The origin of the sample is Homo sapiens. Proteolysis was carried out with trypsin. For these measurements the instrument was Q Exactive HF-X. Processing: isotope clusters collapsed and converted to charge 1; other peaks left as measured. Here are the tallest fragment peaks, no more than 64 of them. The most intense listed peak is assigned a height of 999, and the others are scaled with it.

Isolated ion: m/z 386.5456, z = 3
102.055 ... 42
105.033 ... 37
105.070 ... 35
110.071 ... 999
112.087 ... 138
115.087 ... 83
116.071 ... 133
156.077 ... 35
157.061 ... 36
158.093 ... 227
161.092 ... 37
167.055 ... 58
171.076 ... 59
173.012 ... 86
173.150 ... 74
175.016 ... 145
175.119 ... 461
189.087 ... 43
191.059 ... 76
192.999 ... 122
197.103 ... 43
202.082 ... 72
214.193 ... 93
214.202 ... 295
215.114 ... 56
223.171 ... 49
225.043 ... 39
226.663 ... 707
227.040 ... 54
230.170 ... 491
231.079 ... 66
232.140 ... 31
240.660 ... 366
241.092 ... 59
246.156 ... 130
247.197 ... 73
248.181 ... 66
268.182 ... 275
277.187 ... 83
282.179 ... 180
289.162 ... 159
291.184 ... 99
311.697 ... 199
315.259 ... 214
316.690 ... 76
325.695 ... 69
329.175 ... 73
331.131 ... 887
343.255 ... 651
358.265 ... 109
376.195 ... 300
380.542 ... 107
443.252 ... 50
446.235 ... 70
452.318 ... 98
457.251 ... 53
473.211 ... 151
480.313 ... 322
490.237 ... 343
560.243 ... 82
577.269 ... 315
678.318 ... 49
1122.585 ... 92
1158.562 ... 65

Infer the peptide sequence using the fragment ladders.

The precursor's neutral mass is 1156.615 Da, given m/z 386.5456 and charge 3+.

y series (read from the C-terminus; start 19.018, water plus a proton):
y1 175.119: +156.101 = R
y2 232.140: +57.021 = G
y3 289.162: +57.022 = G
y4 376.195: +87.033 = S
y5 490.237: +114.042 = N
y6 577.269: +87.032 = S
y7 678.318: +101.049 = T
Gap from the last y ion to MH+: 479.30 = tentatively H + L/I, after taking off the terminal +229.16, order unknown

Take a proton (1.007) as the start and read the b series from the N-terminus:
b1 343.255: +342.248 = L/I with the terminal +229.16
b2 480.313: +137.058 = H

It matches [+229.1629]-LHTSNSGGR, which is 1156.615 Da by calculation. The masses do not tell L from I, so that choice is not read from the ladders.

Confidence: high, 99%
Identified fragments: 175.119 (y1+), 232.140 (y2+), 289.162 (y3+), 376.195 (y4+), 490.237 (y5+), 577.269 (y6+), 678.318 (y7+), 343.255 (b1+), 480.313 (b2+), 240.660 (b2++), 291.184 (b3++), 158.093 (y1-NH3+), 215.114 (y2-NH3+), 473.211 (y5-NH3+), 560.243 (y6-NH3+), 282.179 (b3-H2O++), 325.695 (b4-H2O++), 315.259 (a1+), 452.318 (a2+), 380.542 (precursor-H2O+++), 161.092 (internal TS-CO), 171.076 (internal TS-H2O), 189.087 (internal TS), 202.082 (internal SN), 110.071 (immonium H), 112.087 (immonium R-NH3), 230.170 (intact tag)